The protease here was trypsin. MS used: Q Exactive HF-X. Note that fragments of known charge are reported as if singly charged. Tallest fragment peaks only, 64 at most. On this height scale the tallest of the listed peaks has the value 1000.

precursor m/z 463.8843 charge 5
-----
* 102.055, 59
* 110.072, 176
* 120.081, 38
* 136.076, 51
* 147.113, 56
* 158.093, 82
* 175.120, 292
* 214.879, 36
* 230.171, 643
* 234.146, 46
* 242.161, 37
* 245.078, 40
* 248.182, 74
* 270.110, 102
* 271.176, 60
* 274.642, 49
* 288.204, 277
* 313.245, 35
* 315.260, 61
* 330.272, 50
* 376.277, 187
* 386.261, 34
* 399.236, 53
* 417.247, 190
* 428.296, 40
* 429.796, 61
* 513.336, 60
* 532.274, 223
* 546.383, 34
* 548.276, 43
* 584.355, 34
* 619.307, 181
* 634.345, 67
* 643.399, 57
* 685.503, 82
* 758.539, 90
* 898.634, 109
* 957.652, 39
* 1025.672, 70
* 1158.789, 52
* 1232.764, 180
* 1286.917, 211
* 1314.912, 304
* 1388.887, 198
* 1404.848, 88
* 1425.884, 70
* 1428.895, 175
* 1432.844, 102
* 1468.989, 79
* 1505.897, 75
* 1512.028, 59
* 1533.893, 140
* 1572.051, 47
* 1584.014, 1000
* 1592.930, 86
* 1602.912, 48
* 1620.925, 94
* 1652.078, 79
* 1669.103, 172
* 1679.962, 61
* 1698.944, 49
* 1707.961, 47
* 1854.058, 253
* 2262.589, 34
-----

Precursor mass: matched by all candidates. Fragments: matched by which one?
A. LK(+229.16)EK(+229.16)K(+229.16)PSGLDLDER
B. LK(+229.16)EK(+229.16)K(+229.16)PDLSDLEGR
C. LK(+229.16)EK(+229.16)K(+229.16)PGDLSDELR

C - LK(+229.16)EK(+229.16)K(+229.16)PGDLSDELR.

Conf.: 99%
Matched peaks:
175.120	y1
288.204	y2
417.247	y3
532.274	y4
619.307	y5
957.652	b4
1314.912	b5
1468.989	b7
1584.014	b8
158.093	y1-NH3
271.176	y2-NH3
399.236	y3-H2O
1286.917	a5
270.110	internal PGD
102.055	Imm-E
230.171	intact tag